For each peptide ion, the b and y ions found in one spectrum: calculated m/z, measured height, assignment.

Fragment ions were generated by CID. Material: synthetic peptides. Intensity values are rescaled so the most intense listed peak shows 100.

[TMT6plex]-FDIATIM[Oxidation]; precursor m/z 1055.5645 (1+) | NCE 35
[377.239:2.0] [b1]  [492.266:23.0] [b2]
[605.350:16.0] [b3]  [676.387:23.0] [b4]
[777.434:49.0] [b5]  [890.518:100.0] [b6]

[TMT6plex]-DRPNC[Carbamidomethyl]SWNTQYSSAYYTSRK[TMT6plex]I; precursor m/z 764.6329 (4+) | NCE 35
[251.153:2.0] [b2 2+]  [299.679:2.0] [b3 2+]
[345.197:32.0] [b1]  [366.750:4.0] [y4 2+]
[410.906:2.0] [y8 3+]  [417.274:6.0] [y5 2+]
[436.716:6.0] [b5 2+]  [480.232:16.0] [b6 2+]
[489.360:16.0] [y2]  [498.806:6.0] [y6 2+]
[501.298:8.0] [b2]  [565.968:4.0] [y12 3+]
[573.272:20.0] [b7 2+]  [580.337:16.0] [y7 2+]
[598.351:6.0] [b3]  [599.651:6.0] [y13 3+]
[615.856:10.0] [y8 2+]  [630.293:40.0] [b8 2+]
[637.665:4.0] [y14 3+]  [645.461:8.0] [y3]
[659.372:34.0] [y9 2+]  [680.817:22.0] [b9 2+]
[699.692:74.0] [y15 3+]  [702.888:54.0] [y10 2+]
[712.394:12.0] [b4]  [728.702:24.0] [y16 3+]
[732.493:86.0] [y4]  [744.846:62.0] [b10 2+]
[782.046:2.0] [y17 3+]  [784.420:100.0] [y11 2+]
[826.378:32.0] [b11 2+]  [833.541:12.0] [y5]
[848.449:60.0] [y12 2+]  [852.411:10.0] [y19 3+]
[856.391:20.0] [b19 3+]  [869.894:22.0] [b12 2+]
[872.425:6.0] [b5]  [898.973:88.0] [y13 2+]
[904.445:38.0] [y20 3+]  [913.410:16.0] [b13 2+]
[948.928:22.0] [b14 2+]  [955.994:66.0] [y14 2+]
[959.457:10.0] [b6]  [975.477:8.0] [b20 3+]
[996.604:10.0] [y6]  [1030.460:26.0] [b15 2+]
[1049.034:22.0] [y15 2+]  [1092.550:16.0] [y16 2+]
[1111.992:6.0] [b16 2+]  [1145.536:8.0] [b7]
[1159.667:8.0] [y7]  [1162.516:4.0] [b17 2+]
[1172.565:14.0] [y17 2+]  [1229.587:4.0] [y18 2+]
[1230.704:4.0] [y8]  [1259.579:6.0] [b8]
[1278.113:12.0] [y19 2+]  [1317.736:4.0] [y9]
[1356.164:4.0] [y20 2+]  [1360.627:2.0] [b9]
[1404.768:2.0] [y10]  [1488.685:2.0] [b10]

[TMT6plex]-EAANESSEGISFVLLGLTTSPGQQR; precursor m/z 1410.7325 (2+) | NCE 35
[430.250:5.0] [b2]  [488.258:2.0] [y4]
[501.287:7.0] [b3]  [585.310:22.0] [y5]
[615.330:13.0] [b4]  [635.859:1.0] [y12 2+]
[672.342:16.0] [y6]  [744.373:23.0] [b5]
[758.928:1.0] [y14 2+]  [773.390:11.0] [y7]
[831.405:16.0] [b6]  [858.986:2.0] [y16 2+]
[874.438:35.0] [y8]  [887.497:1.0] [y17 2+]
[918.437:12.0] [b7]  [952.018:2.0] [y18 2+]
[987.522:15.0] [y9]  [995.534:3.0] [y19 2+]
[1039.050:1.0] [y20 2+]  [1044.543:100.0] [y10]
[1047.479:33.0] [b8]  [1103.571:9.0] [y21 2+]
[1104.501:40.0] [b9]  [1157.627:45.0] [y11]
[1160.593:11.0] [y22 2+]  [1196.111:3.0] [y23 2+]
[1217.585:49.0] [b10]  [1231.630:5.0] [y24 2+]
[1270.711:66.0] [y12]  [1304.617:18.0] [b11]
[1369.780:30.0] [y13]  [1451.685:15.0] [b12]
[1516.848:16.0] [y14]  [1550.754:43.0] [b13]
[1603.880:56.0] [y15]  [1663.838:41.0] [b14]
[1716.964:7.0] [y16]  [1773.986:34.0] [y17]
[1776.922:38.0] [b15]  [1833.943:14.0] [b16]
[1903.028:8.0] [y18]  [1947.027:15.0] [b17]
[1990.060:9.0] [y19]

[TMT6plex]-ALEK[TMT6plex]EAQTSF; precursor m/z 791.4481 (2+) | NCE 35
[301.207:4.0] [b1]  [414.291:6.0] [b2]
[482.225:1.0] [y4]  [515.321:21.0] [b5 2+]
[543.334:10.0] [b3]  [550.839:10.0] [b6 2+]
[553.262:2.0] [y5]  [584.806:1.0] [y8 2+]
[614.869:55.0] [b7 2+]  [665.393:39.0] [b8 2+]
[708.909:100.0] [b9 2+]  [900.592:4.0] [b4]
[1029.635:3.0] [b5]  [1039.562:10.0] [y7]
[1100.672:5.0] [b6]  [1168.605:4.0] [y8]
[1228.730:2.0] [b7]  [1281.689:8.0] [y9]

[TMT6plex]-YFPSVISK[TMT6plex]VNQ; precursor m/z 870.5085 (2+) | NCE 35
[393.234:52.0] [b1]  [540.302:66.0] [b2]
[600.861:2.0] [y9 2+]  [637.355:2.0] [b3]
[674.395:5.0] [y10 2+]  [690.918:46.0] [b8 2+]
[717.446:8.0] [y4]  [724.387:15.0] [b4]
[740.452:63.0] [b9 2+]  [797.474:90.0] [b10 2+]
[804.478:26.0] [y5]  [823.455:17.0] [b5]
[917.562:21.0] [y6]  [936.539:19.0] [b6]
[1016.630:5.0] [y7]  [1023.571:5.0] [b7]
[1103.662:8.0] [y8]  [1200.715:100.0] [y9]
[1347.783:28.0] [y10]  [1380.829:1.0] [b8]

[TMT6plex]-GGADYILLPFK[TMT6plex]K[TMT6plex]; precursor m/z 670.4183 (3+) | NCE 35
[287.192:1.0] [b1]  [344.213:3.0] [b2]
[367.270:2.0] [y2 2+]  [376.276:15.0] [y1]
[415.250:3.0] [b3]  [440.805:2.0] [y3 2+]
[489.331:100.0] [y4 2+]  [530.277:36.0] [b4]
[545.873:39.0] [y5 2+]  [602.415:17.0] [y6 2+]
[658.957:10.0] [y7 2+]  [693.341:25.0] [b5]
[733.534:6.0] [y2]  [740.489:42.0] [y8 2+]
[798.002:5.0] [y9 2+]  [806.425:38.0] [b6]
[817.490:15.0] [b11 2+]  [833.521:5.0] [y10 2+]
[862.032:2.0] [y11 2+]  [880.602:7.0] [y3]
[919.509:38.0] [b7]  [977.655:71.0] [y4]
[1032.593:21.0] [b8]  [1090.739:7.0] [y5]
[1203.823:3.0] [y6]

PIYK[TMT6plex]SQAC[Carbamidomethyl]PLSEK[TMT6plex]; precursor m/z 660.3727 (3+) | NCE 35
[211.144:2.0] [b2]  [366.236:8.0] [b4 2+]
[374.207:4.0] [b3]  [376.276:21.0] [y1]
[401.747:22.0] [y5 2+]  [409.752:1.0] [b5 2+]
[473.782:13.0] [b6 2+]  [481.763:9.0] [y6 2+]
[505.318:15.0] [y2]  [509.300:18.0] [b7 2+]
[517.281:4.0] [y7 2+]  [581.310:12.0] [y8 2+]
[589.315:29.0] [b8 2+]  [592.350:32.0] [y3]
[624.826:100.0] [y9 2+]  [637.842:9.0] [b9 2+]
[694.384:12.0] [b10 2+]  [705.434:9.0] [y4]
[731.465:11.0] [b4]  [737.900:10.0] [b11 2+]
[802.487:63.0] [y5]  [803.455:34.0] [y10 2+]
[818.497:4.0] [b5]  [884.987:13.0] [y11 2+]
[941.529:1.0] [y12 2+]  [946.556:5.0] [b6]
[962.518:14.0] [y6]  [1017.593:15.0] [b7]
[1033.555:10.0] [y7]  [1161.614:4.0] [y8]
[1177.624:8.0] [b8]  [1248.646:1.0] [y9]

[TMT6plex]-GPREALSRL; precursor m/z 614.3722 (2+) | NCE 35
[287.192:2.4] [b1]  [288.203:2.4] [y2]
[375.235:2.4] [y3]  [427.258:4.7] [b6 2+]
[470.774:4.7] [b7 2+]  [471.280:4.7] [y8 2+]
[488.319:2.4] [y4]  [540.346:44.7] [b3]
[548.825:100.0] [b8 2+]  [559.356:30.6] [y5]
[669.388:14.1] [b4]  [688.399:5.9] [y6]
[740.425:1.2] [b5]  [853.509:3.5] [b6]
[940.541:8.2] [b7]  [941.553:4.7] [y8]

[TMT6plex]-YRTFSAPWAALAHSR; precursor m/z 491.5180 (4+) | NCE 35
[157.421:2.0] [y4 3+]  [175.119:2.0] [y1]
[200.109:4.0] [y3 2+]  [235.627:6.0] [y4 2+]
[262.151:5.0] [y2]  [292.169:8.0] [y5 2+]
[327.688:6.0] [y6 2+]  [336.851:2.0] [y9 3+]
[360.530:1.0] [y10 3+]  [363.206:4.0] [y7 2+]
[393.234:1.0] [b1]  [399.210:27.0] [y3]
[438.563:1.0] [y12 3+]  [442.745:2.0] [b5 2+]
[456.246:3.0] [y8 2+]  [470.247:46.0] [y4]
[472.246:5.0] [y13 3+]  [478.264:16.0] [b6 2+]
[504.772:2.0] [y9 2+]  [524.279:2.0] [y14 3+]
[526.790:6.0] [b7 2+]  [540.291:2.0] [y10 2+]
[549.335:3.0] [b2]  [567.974:6.0] [b13 3+]
[583.331:25.0] [y5]  [596.984:5.0] [b14 3+]
[619.830:34.0] [b8 2+]  [650.382:3.0] [b3]
[654.368:13.0] [y6]  [655.348:78.0] [b9 2+]
[657.341:5.0] [y12 2+]  [690.867:100.0] [b10 2+]
[725.405:4.0] [y7]  [747.409:16.0] [b11 2+]
[782.927:7.0] [b12 2+]

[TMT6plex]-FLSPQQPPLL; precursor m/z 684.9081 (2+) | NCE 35
[342.239:6.0] [y3]  [377.239:2.0] [b1]
[439.292:90.0] [y4]  [490.323:2.0] [b2]
[567.350:5.0] [y5]  [577.355:6.0] [b3]
[792.461:5.0] [y7]  [802.466:7.0] [b5]
[879.493:2.0] [y8]  [930.525:100.0] [b6]
[992.578:1.0] [y9]  [1027.577:1.0] [b7]

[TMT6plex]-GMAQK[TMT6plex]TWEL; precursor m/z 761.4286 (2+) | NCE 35
[287.192:4.0] [b1]  [418.232:8.0] [b2]
[487.797:19.0] [b5 2+]  [489.269:9.0] [b3]
[517.298:1.0] [y6 2+]  [538.320:27.0] [b6 2+]
[617.328:43.0] [b4]  [618.336:3.0] [y8 2+]
[631.360:49.0] [b7 2+]  [695.881:100.0] [b8 2+]
[905.529:9.0] [y5]  [974.586:4.0] [b5]
[1033.588:7.0] [y6]  [1075.633:3.0] [b6]
[1104.625:11.0] [y7]  [1235.666:6.0] [y8]

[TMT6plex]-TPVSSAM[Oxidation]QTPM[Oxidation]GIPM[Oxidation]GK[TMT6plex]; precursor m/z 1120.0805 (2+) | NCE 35
[614.371:25.0] [b4]  [677.385:100.0] [y4]
[772.440:8.3] [b6]  [847.491:8.3] [y6]
[919.476:8.3] [b7]  [954.975:25.0] [y16 2+]
[1047.534:50.0] [b8]  [1091.579:50.0] [y8]
[1148.582:41.7] [b9]  [1562.776:66.7] [b13]

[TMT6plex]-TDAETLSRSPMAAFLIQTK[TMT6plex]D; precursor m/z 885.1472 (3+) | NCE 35
[331.218:3.4] [b1]  [417.250:1.7] [y5 2+]
[446.245:44.1] [b2]  [473.792:3.4] [y6 2+]
[491.303:20.3] [y2]  [517.282:8.5] [b3]
[547.326:6.8] [y7 2+]  [552.298:20.3] [b8 2+]
[582.845:6.8] [y8 2+]  [592.350:33.9] [y3]
[595.814:13.6] [b9 2+]  [618.363:8.5] [y9 2+]
[646.325:22.0] [b4]  [683.884:13.6] [y10 2+]
[709.861:28.8] [b11 2+]  [720.409:52.6] [y4]
[732.410:30.5] [y11 2+]  [745.380:30.5] [b12 2+]
[747.372:25.4] [b5]  [775.926:18.6] [y12 2+]
[780.898:67.8] [b13 2+]  [833.493:83.1] [y5]
[853.977:32.2] [y13 2+]  [854.432:93.2] [b14 2+]
[860.456:54.3] [b6]  [897.493:11.9] [y14 2+]
[910.974:66.1] [b15 2+]  [946.577:27.1] [y6]
[947.488:22.0] [b7]  [954.035:13.6] [y15 2+]
[967.516:79.7] [b16 2+]  [1004.559:35.6] [y16 2+]
[1031.546:32.2] [b17 2+]  [1069.080:13.6] [y17 2+]
[1082.069:35.6] [b18 2+]  [1093.646:18.6] [y7]
[1103.589:8.5] [b8]  [1104.598:100.0] [y18 2+]
[1162.112:23.7] [y19 2+]  [1164.683:42.4] [y8]
[1190.621:10.2] [b9]  [1235.720:8.5] [y9]
[1260.698:1.7] [b19 2+]  [1287.674:3.4] [b10]
[1366.760:1.7] [y10]  [1418.715:3.4] [b11]
[1463.813:15.3] [y11]  [1489.752:3.4] [b12]
[1550.845:8.5] [y12]  [1560.789:5.1] [b13]
[1707.857:1.7] [b14]  [1820.941:3.4] [b15]
[1934.026:1.7] [b16]